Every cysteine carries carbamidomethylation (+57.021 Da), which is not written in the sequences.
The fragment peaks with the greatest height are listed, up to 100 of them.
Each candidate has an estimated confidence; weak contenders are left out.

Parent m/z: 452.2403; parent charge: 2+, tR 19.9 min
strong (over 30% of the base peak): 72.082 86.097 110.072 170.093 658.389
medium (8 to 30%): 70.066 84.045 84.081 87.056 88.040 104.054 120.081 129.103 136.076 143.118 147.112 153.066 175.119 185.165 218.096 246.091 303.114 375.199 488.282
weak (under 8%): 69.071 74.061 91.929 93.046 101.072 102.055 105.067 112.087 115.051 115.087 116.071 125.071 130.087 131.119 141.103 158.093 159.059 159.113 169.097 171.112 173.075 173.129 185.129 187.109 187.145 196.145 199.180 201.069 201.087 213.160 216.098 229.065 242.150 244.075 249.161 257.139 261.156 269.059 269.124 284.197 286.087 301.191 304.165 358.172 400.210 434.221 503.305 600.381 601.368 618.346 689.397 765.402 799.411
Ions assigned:
| m/z | ion |
|---|---|
| 175.119 | y1 |
| 304.165 | y2 |
| 375.199 | y3 |
| 488.282 | y4 |
| 601.368 | y5 |
| 301.191 | y5(2+) |
| 658.389 | y6 |
| 246.091 | b2 |
| 303.114 | b3 |
| 158.093 | y1-NH3 |
| 358.172 | y3-NH3 |
| 229.065 | b2-NH3 |
| 286.087 | b3-NH3 |
| 87.056 | a1 |
| 218.096 | a2 |
| 143.118 | internal-GI-CO |
| 171.112 | internal-GI |
| 185.129 | internal-IA |
| 201.087 | internal-AE |
| 284.197 | internal-GII |
| 84.045 | immonium E-H2O |
| 86.097 | immonium L/I |
| 102.055 | immonium E |
| 104.054 | immonium M |
| 112.087 | immonium R-NH3 |
Leading candidate: NMGIIAER - 0.99
Mods: none | Calculated mass: 902.4644 Da | Backbone bonds with an ion: 6 of 7 | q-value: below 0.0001 | From protein: Anoctamin-6 (Ano6, Q6P9J9) | Location: 890-897 | Taxon: Mus musculus | Observed mass: 902.466 Da

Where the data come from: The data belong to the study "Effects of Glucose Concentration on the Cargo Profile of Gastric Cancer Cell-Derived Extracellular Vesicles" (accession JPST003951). The specimen is from Mus musculus. Sample conditions: strain: GAN-KP gastric cancer cells; material: extracellular vesicles from conditioned medium. The digestion used trypsin. Run on Q Exactive.